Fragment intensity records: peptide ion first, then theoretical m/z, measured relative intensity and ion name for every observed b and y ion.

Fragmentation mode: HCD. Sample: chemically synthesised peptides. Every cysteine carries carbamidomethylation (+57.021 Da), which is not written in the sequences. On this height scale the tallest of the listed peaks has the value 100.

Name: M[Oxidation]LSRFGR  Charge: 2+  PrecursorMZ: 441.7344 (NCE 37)
175.12;100 y1
232.14;25 y2
311.67;18 y5(2+)
368.22;41 y6(2+)
379.21;41 y3
622.34;19 y5

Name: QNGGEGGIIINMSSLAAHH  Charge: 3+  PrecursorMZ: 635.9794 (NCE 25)
156.08;5 y1
243.11;5 b2
364.17;20 y3
427.20;27 y8(2+)
435.21;4 y4
484.22;4 y9(2+)
540.77;15 y10(2+)
597.31;13 y11(2+)
635.33;100 y6
682.36;5 y13(2+)
710.87;25 y14(2+)
713.32;18 b8
722.36;30 y7
775.39;4 y15(2+)
826.41;24 b9
832.41;17 y17(2+)
853.40;19 y8
967.44;30 y9
1053.53;5 b11
1080.53;12 y10

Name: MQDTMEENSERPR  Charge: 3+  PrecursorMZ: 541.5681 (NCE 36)
175.12;6 y1
214.64;3 y3(2+)
260.11;13 b2
272.17;19 y2
322.68;2 y5(2+)
375.13;5 b3
379.70;13 y6(2+)
428.27;11 y3
444.22;20 y7(2+)
508.74;24 y8(2+)
557.32;2 y4
574.26;24 y9(2+)
624.79;70 y10(2+)
644.35;3 y5
682.30;100 y11(2+)
746.33;29 y12(2+)
758.39;4 y6
887.43;5 y7
1016.48;4 y8
1147.52;1 y9

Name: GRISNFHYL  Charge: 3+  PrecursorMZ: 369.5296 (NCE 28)
132.10;69 y1
207.63;12 b4(2+)
214.13;100 b2
295.17;16 y2
327.21;46 b3
406.71;14 b7(2+)
414.25;49 b4
432.22;27 y3
528.29;22 b5
579.29;29 y4
675.36;24 b6
693.34;9 y5
812.42;9 b7

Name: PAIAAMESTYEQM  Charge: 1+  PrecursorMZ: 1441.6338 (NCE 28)
169.10;23 b2
278.12;12 y2
282.18;37 b3
353.22;49 b4
424.26;100 b5
555.30;59 b6
684.34;92 b7
771.37;53 b8
872.42;33 b9
1035.48;27 b10
1089.42;8 y9
1164.52;57 b11
1292.58;34 b12

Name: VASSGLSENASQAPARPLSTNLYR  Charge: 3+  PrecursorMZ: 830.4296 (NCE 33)
171.11;28 b2
175.12;13 y1
258.14;13 b3
338.18;3 y2
345.18;6 b4
451.27;2 y3
515.28;2 b6
560.32;1 y9(2+)
565.31;1 y4
595.84;1 y10(2+)
644.36;17 y11(2+)
666.36;1 y5
679.88;13 y12(2+)
731.36;1 b8
743.91;7 y13(2+)
753.39;1 y6
787.43;26 y14(2+)
822.94;21 y15(2+)
879.97;37 y16(2+)
944.49;31 y17(2+)
963.53;10 y8
988.00;100 y18(2+)
1044.55;18 y19(2+)
1073.06;29 y20(2+)
1116.57;18 y21(2+)
1160.09;28 y22(2+)
1195.61;7 y23(2+)

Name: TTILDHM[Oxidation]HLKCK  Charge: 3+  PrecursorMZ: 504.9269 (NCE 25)
147.11;1 y1
203.10;21 b2
274.66;1 y4(2+)
307.14;4 y2
316.19;2 b3
343.19;1 y5(2+)
416.71;1 y6(2+)
429.27;1 b4
435.24;2 y3
483.23;1 b8(2+)
485.24;13 y7(2+)
539.77;1 b9(2+)
542.75;15 y8(2+)
544.30;1 b5
548.32;2 y4
599.30;49 y9(2+)
603.82;1 b10(2+)
655.84;100 y10(2+)
681.36;1 b6
683.83;1 b11(2+)
685.38;1 y5
706.36;15 y11(2+)
832.42;1 y6
965.45;1 b8
969.48;1 y7
1084.50;1 y8

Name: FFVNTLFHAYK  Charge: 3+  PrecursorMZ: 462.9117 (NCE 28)
147.11;25 y1
295.14;53 b2
310.18;13 y2
381.21;16 y3
440.24;25 y7(2+)
497.26;50 y8(2+)
518.27;26 y4
539.28;10 b9(2+)
546.80;100 y9(2+)
620.33;49 y10(2+)
665.34;69 y5
778.42;37 y6
879.47;43 y7
993.52;49 y8

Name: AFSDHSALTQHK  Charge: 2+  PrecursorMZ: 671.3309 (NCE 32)
147.11;38 y1
219.11;50 b2
284.17;100 y2
306.14;10 b3
412.23;13 y3
421.17;7 b4
461.25;65 y8(2+)
513.28;38 y4
518.76;23 y9(2+)
558.23;42 b5
562.28;79 y10(2+)
598.28;36 b11(2+)
626.36;25 y5
635.81;39 y11(2+)
645.26;39 b6
697.40;47 y6
716.30;37 b7
784.43;99 y7
829.38;48 b8
921.49;44 y8
930.43;20 b9
1036.52;15 y9
1058.49;60 b10
1123.55;41 y10
1195.55;10 b11